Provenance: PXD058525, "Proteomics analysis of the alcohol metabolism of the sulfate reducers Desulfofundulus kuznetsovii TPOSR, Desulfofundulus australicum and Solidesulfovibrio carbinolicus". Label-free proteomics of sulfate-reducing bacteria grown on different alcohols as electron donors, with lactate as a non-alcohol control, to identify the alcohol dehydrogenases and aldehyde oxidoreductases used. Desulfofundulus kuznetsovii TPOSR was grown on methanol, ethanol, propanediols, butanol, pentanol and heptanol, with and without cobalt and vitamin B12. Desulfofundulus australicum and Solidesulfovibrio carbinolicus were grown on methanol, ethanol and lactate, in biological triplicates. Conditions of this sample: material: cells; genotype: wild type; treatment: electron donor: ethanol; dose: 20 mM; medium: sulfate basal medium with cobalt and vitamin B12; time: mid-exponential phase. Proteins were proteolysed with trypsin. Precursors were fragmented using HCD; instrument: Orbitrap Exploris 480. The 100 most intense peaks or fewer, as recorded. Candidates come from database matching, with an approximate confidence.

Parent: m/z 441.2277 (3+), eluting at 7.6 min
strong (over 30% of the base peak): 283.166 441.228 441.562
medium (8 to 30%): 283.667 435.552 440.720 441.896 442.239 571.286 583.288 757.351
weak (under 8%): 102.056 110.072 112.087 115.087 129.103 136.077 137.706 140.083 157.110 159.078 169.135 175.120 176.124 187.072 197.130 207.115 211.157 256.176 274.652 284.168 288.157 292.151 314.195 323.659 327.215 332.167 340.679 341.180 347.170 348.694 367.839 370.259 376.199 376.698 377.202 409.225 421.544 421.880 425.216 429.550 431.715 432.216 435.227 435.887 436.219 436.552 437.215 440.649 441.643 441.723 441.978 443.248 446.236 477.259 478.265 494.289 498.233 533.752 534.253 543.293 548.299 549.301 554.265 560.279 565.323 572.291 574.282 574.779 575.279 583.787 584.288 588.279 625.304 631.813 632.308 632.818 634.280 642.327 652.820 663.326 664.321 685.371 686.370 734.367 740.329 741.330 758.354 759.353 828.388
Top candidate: RVADEADAYRR
Est. probability: 99%
Modifications: none
Calculated monoisotopic mass: 1320.6535 Da
Error: +5.9 ppm
Cleavages seen: 8 of 10
Precursor neutral mass: 1320.661 Da
Residues whose order the peaks leave open: D4-E5, Y9-R10
Fragment annotation: 175.120 y1+ | 494.289 y3+ | 565.323 y4+ | 283.166 y4++ | 340.679 y5++ | 376.199 y6++ | 498.233 y8++ | 533.752 y9++ | 583.288 y10++ | 256.176 b2+ | 327.215 b3+ | 571.286 b5+ | 642.327 b6+ | 757.351 b7+ | 828.388 b8+ | 574.282 b10++ | 157.110 y1-H2O+ | 314.195 y2-NH3+ | 477.259 y3-NH3+ | 548.299 y4-NH3+ | 274.652 y4-NH3++ | 663.326 y5-NH3+ | 332.167 y5-NH3++ | 734.367 y6-NH3+ | 431.715 y7-H2O++ | 425.216 b4-NH3+ | 554.265 b5-NH3+ | 740.329 b7-NH3+ | 543.293 a5+ | 435.227 precursor-H2O+++ | 435.552 precursor-NH3+++ | 441.228 precursor+++ | 159.078 internal AD-CO | 187.072 internal AD | 102.056 immonium E | 112.087 immonium R-NH3 | 136.077 immonium Y | 176.124 y1+ isotope | 283.667 y4++ isotope | 284.168 y4++ 2nd isotope | 341.180 y5++ isotope | 376.698 y6++ isotope | 377.202 y6++ 2nd isotope | 432.216 y7-H2O++ isotope | 435.887 precursor-NH3+++ isotope | 436.219 precursor-NH3+++ 2nd isotope | 436.552 precursor-NH3+++ 3rd isotope | 441.562 precursor+++ isotope | 441.896 precursor+++ 2nd isotope | 478.265 y3-NH3+ isotope | 534.253 y9++ isotope | 549.301 y4-NH3+ isotope | 572.291 b5+ isotope | 574.779 b10++ isotope | 575.279 b10++ 2nd isotope | 583.787 y10++ isotope | 584.288 y10++ 2nd isotope | 741.330 b7-NH3+ isotope | 758.354 b7+ isotope | 759.353 b7+ 2nd isotope